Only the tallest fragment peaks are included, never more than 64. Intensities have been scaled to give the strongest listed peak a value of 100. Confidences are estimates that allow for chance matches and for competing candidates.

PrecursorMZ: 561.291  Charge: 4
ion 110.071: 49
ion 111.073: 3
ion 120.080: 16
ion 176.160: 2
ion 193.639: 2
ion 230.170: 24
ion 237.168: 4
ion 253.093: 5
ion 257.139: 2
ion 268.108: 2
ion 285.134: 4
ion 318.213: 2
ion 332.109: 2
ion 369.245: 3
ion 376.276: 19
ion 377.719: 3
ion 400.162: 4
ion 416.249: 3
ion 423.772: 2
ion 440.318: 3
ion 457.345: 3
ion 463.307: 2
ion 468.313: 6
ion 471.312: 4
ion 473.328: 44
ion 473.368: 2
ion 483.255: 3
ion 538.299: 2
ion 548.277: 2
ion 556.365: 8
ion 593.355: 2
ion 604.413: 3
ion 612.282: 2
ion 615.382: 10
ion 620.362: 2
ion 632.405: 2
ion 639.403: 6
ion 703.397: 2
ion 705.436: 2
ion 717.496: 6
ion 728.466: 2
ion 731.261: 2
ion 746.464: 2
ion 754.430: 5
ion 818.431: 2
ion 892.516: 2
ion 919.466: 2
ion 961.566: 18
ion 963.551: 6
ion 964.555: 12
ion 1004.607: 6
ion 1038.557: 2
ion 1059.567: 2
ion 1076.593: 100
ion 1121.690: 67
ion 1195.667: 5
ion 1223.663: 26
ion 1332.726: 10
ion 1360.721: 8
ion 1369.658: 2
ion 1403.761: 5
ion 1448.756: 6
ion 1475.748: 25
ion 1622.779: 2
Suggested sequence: [TMT6plex]-RVFITDDFHDM[Oxidation]M[Oxidation]PK[TMT6plex]
Certainty: high
Calculated mass: 2241.1328 Da
Explained intensity: 71%
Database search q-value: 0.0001
From protein: Endoplasmin (HSP90B1, P14625)
Protein positions: 415-428
Species: Homo sapiens
Neutral mass: 2241.135 Da
Order taken from the database: V2-F3, I4-T5
Fragment ions:
  110.071 imm. H
  111.073 imm. H+i
  120.080 imm. F
  193.639 b(1)^2
  230.170 whole tag
  237.168 y(2)^2
  253.093 internal HD
  257.139 internal FH-CO
  285.134 internal FH
  332.109 internal TDD
  376.276 y(1)
  400.162 internal DFH
  423.772 b(5)^2
  457.345 a(2)
  468.313 b(2)-NH3
  473.328 y(2)
  556.365 y(3)-CH4SO
  604.413 a(3)
  615.382 b(3)-NH3
  620.362 y(3)
  632.405 b(3)
  703.397 y(4)-CH4SO
  728.466 b(4)-NH3
  818.431 y(5)-CH4SO
  961.566 b(6)
  1059.567 b(7)-NH3
  1076.593 b(7)
  1195.667 a(8)
  1223.663 b(8)
  1332.726 a(9)
  1360.721 b(9)
  1475.748 b(10)
  1622.779 b(11)

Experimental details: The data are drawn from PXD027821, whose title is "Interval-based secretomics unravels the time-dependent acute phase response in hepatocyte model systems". Taxonomy: Homo sapiens. Recorded for this sample: material: secretome (cell culture supernatant). Proteolysis was carried out with trypsin. Measured on Q Exactive.